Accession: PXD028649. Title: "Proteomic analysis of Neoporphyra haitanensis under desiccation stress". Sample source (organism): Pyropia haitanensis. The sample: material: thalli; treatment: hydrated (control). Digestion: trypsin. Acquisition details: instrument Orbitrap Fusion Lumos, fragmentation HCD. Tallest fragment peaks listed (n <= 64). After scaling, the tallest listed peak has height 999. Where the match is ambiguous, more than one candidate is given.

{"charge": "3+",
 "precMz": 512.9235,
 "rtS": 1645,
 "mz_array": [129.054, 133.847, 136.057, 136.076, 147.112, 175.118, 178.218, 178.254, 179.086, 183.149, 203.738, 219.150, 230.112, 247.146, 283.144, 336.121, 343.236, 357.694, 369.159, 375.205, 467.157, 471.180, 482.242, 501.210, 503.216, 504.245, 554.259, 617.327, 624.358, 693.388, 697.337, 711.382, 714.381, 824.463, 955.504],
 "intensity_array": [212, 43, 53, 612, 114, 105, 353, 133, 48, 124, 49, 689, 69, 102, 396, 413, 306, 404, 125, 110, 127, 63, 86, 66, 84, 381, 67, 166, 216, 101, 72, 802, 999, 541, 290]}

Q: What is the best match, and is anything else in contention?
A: FVDGYMISSGHPVK, 99%

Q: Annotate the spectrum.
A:
ion	m/z
Imm-Y	136.076
y1	147.112
a2	219.150
b2	247.146
DGY internal	336.121
y3	343.236
y6	624.358
y7	711.382
y8	824.463
y9	955.504

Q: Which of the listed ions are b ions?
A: b2.

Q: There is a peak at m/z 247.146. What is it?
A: The identity of the m/z 247.146 peak is b2: the first 2 residues (FV), charge 1+.

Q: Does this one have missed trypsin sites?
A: Missed sites: 0.